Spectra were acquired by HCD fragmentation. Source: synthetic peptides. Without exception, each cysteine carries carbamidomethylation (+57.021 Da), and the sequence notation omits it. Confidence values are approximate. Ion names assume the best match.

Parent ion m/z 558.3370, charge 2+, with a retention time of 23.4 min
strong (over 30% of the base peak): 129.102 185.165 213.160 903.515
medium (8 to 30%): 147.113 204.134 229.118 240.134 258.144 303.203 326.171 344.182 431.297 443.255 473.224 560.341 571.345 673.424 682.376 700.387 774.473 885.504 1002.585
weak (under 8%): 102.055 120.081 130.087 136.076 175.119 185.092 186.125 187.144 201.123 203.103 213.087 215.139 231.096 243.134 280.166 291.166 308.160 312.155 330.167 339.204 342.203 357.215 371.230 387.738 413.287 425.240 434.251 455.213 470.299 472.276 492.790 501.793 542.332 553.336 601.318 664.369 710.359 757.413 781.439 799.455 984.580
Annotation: 147.113 y1, 204.134 y2, 303.203 y3, 431.297 y4, 560.341 y5, 673.424 y6, 774.473 y7, 387.738 y7++, 903.515 y8, 1002.585 y9, 501.793 y9++, 213.160 b2, 342.203 b3, 443.255 b4, 129.102 y1-H2O, 130.087 y1-NH3, 186.125 y2-H2O, 413.287 y4-H2O, 542.332 y5-H2O, 885.504 y8-H2O, 984.580 y9-H2O, 492.790 y9-H2O++, 425.240 b4-H2O, 185.165 a2, 187.144 internal TI-CO, 201.123 internal VE-CO, 203.103 internal ET-CO, 213.087 internal ET-H2O, 215.139 internal TI, 229.118 internal VE, 231.096 internal ET, 240.134 internal EK-H2O, 243.134 internal IE, 258.144 internal EK, 312.155 internal VET-H2O, 326.171 internal ETI-H2O, 330.167 internal VET, 339.204 internal EKV-H2O, 344.182 internal ETI, 357.215 internal EKV, 371.230 internal IEK, 470.299 internal IEKV, 472.276 internal TIEK, 473.224 internal ETIE, 102.055 immonium E
Top hit: IVETIEKVGK
Match confidence: 99%
Other candidates: none
PTMs: none | Calculated monoisotopic mass: 1114.6598 Da | Intensity explained: 84% | Measured neutral mass: 1114.659 Da | Order taken from the database: none